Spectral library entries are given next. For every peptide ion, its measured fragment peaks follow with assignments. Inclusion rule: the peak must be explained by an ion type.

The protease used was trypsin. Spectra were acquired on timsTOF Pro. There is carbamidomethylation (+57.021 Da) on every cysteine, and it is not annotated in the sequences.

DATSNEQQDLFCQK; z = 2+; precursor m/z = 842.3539
582.265 10000 = y4,
435.198 6914 = y3,
810.374 5479 = y6,
938.432 5210 = y7,
834.352 3337 = precursor-NH3++ isotope,
749.326 3154 = y12++,
1066.487 2800 = y8,
695.346 2671 = y5,
618.227 2467 = b6,
1049.469 2445 = y8-NH3,
833.856 2184 = precursor-NH3++,
698.808 2123 = y11++,
357.137 1735 = b4-H2O,
833.353 1153 = precursor-H2O++,
471.176 1125 = b5-H2O,
856.330 1120 = b8-H2O,
275.168 959 = y2,
989.376 909 = b9
Reliability: very strong, 99%

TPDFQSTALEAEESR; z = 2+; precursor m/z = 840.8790
831.881 10000 = precursor-H2O++,
904.427 9001 = y8,
832.372 8580 = precursor-NH3++,
720.307 8001 = y6,
571.248 7744 = b5-H2O,
834.393 6670 = y7 isotope,
833.392 6556 = y7,
1005.481 4550 = y9,
848.375 4308 = b8,
520.232 4290 = y4,
1092.495 4065 = y10,
591.276 3376 = y5,
314.131 2780 = b3,
702.294 2748 = y6-H2O,
488.207 2603 = int. PDFQ,
1090.519 2571 = b10,
1482.671 2170 = y13
Reliability: very strong, 99%